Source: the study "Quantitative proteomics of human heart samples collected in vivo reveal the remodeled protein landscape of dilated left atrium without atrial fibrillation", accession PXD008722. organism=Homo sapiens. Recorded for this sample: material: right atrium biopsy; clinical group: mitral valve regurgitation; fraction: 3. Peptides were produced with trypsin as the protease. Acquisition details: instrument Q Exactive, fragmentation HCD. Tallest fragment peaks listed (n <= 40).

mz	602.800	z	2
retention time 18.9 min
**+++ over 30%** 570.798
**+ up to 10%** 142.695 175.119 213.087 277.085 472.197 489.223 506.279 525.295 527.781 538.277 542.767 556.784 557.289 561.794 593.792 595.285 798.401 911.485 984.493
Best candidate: EM[+15.9949]IGRIPC[+57.0215]GR (fairly high, 90%)
PTMs: oxidation on M2 and carbamidomethylation on C8; Molecular formula: C48H85N17O15S2; Intensity explained: 85%; Bond coverage: 4 of 9; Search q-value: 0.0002; Protein's organism: Homo sapiens; Neutral mass: 1203.585 Da; Order taken from the database: I3-I6, P7-G9
Peaks accounted for: {"175.119": "y1+", "489.223": "y4+", "538.277": "y9++", "277.085": "b2+", "472.197": "y4-NH3+", "798.401": "y7-NH3+", "911.485": "y8-NH3+", "506.279": "y9-CH4SO++", "213.087": "b2-CH4SO+", "570.798": "precursor-CH4SO++", "593.792": "precursor-H2O++"}